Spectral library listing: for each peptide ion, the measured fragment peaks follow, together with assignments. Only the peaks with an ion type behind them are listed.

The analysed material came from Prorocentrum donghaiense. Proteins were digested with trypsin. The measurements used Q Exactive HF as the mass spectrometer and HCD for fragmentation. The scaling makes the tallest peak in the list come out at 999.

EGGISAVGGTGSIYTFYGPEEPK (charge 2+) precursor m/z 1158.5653
120.08	216	imm F
129.10	528	y1-H2O
136.08	499	imm Y
147.11	302	y1
226.15	201	y2-H2O
228.13	287	int(GGI)
244.09	439	b3
244.17	999	y2
315.17	187	int(GGIS)
329.18	299	a4
339.17	397	b4-H2O
355.20	222	y3-H2O
357.18	297	b4
373.21	304	y3
426.20	278	b5-H2O
487.25	543	a6
497.23	324	b6-H2O
515.24	254	b6
599.30	441	y5
656.32	772	y6
819.39	467	y7
966.45	241	y8
1067.51	780	y9
1230.56	420	y10
1487.72	237	y13
1702.80	532	y16
Estimated confidence: 0.90

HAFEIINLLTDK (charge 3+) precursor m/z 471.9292
102.06	125	imm E
110.07	594	imm H
120.08	469	imm F
129.10	534	y1-H2O
130.09	264	y1-NH3
147.11	586	y1
181.11	102	a2
197.13	212	int(LT-H2O)
199.18	126	int(II-CO)
200.14	344	int(IN-CO)
209.10	736	b2
215.14	666	int(LT)
227.17	86	int(II)
228.13	388	int(IN)
243.13	298	int(EI)
262.14	385	y2
330.17	112	int(LTD)
338.16	198	b3-H2O
341.22	211	int(IIN)
345.17	64	y3-H2O
356.17	125	b3
363.19	666	y3
443.25	75	int(LLTD)
457.22	76	a4
467.20	58	b4-H2O
476.27	370	y4
485.21	999	b4
570.30	224	a5
589.35	230	y5
598.30	652	b5
686.37	210	y6-NH3
703.40	489	y6
711.38	71	b6
816.47	76	y7
825.43	56	b7
Estimated confidence: 0.99

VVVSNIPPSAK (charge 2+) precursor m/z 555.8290
129.10	386	y1-H2O
130.09	115	y1-NH3
147.11	209	y1
159.11	26	int(VS-CO)
169.10	48	int(VS-H2O)
171.15	879	a2
187.11	59	int(VS)
199.14	662	b2
202.08	61	int(SN)
228.13	22	int(NI)
283.14	56	int(VSN-H2O)
298.21	41	b3
301.15	75	int(VSN)
305.18	18	y3
402.23	92	y4
414.23	46	int(VSNI)
481.28	95	b5-H2O
499.29	999	b5
612.37	99	b6
813.45	256	y8
912.51	223	y9
Estimated confidence: 0.99

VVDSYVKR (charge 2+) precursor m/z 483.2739
136.08	103	imm Y
171.15	999	a2
175.12	283	y1
199.14	215	b2
215.10	26	int(VD)
286.19	28	y2-NH3
303.21	35	y2
314.17	27	b3
402.28	34	y3
565.34	33	y4
652.38	263	y5
749.39	27	y6-H2O
750.38	41	y6-NH3
767.40	843	y6
866.48	147	y7
Estimated confidence: 0.99